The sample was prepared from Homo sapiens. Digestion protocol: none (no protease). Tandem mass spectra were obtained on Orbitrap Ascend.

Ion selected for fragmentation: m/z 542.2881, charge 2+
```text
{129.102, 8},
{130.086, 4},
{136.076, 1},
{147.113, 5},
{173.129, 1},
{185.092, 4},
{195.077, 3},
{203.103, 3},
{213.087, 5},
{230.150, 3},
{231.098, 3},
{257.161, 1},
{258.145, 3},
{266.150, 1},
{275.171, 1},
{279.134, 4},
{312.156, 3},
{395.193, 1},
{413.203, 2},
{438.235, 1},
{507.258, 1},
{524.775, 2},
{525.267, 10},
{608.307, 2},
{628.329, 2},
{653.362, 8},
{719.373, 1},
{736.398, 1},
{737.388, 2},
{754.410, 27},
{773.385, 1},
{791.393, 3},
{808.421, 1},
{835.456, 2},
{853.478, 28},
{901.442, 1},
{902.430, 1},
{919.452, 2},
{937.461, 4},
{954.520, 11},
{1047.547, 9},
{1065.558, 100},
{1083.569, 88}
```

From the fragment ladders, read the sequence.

At charge 2+, a precursor m/z of 542.2881 gives a neutral mass of 1082.562 Da.

Beginning at water plus a proton (19.018), read the y ions from the C-terminus:
y1 147.113: +128.095 = K
y2 275.171: +128.058 = Q
y3 438.235: +163.064 = Y
y4 525.267: +87.032 = S
y5 653.362: +128.095 = K
y6 754.410: +101.048 = T
y7 853.478: +99.068 = V
y8 954.520: +101.042 = T
MH+ minus the last y ion: 129.05 = E

b ladder (N-terminus first), start = proton (1.007):
b2 231.098: +230.091 = tentatively E + T, or M + V, order unknown
b? 937.461: +706.363 = a gap (residues unknown)
Delta (MH+ - H2O - last b): 128.10 = K

With a calculated mass of 1082.561 Da, ETVTKSYQK is the matched peptide.

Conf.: firm, 99%
Interpreted peaks:
  129.10 y1-H2O
  130.09 y1-NH3
  136.08 Imm-Y
  147.11 y1
  203.10 a2
  213.09 b2-H2O
  231.10 b2
  257.16 y2-H2O
  258.15 y2-NH3
  275.17 y2
  312.16 b3-H2O
  413.20 b4-H2O
  438.24 y3
  507.26 y4-H2O
  525.27 y4
  628.33 b6-H2O
  653.36 y5
  736.40 y6-H2O
  737.39 y6-NH3
  754.41 y6
  791.39 b7-H2O
  853.48 y7
  919.45 b8-H2O
  937.46 b8
  954.52 y8
  1083.57 precursor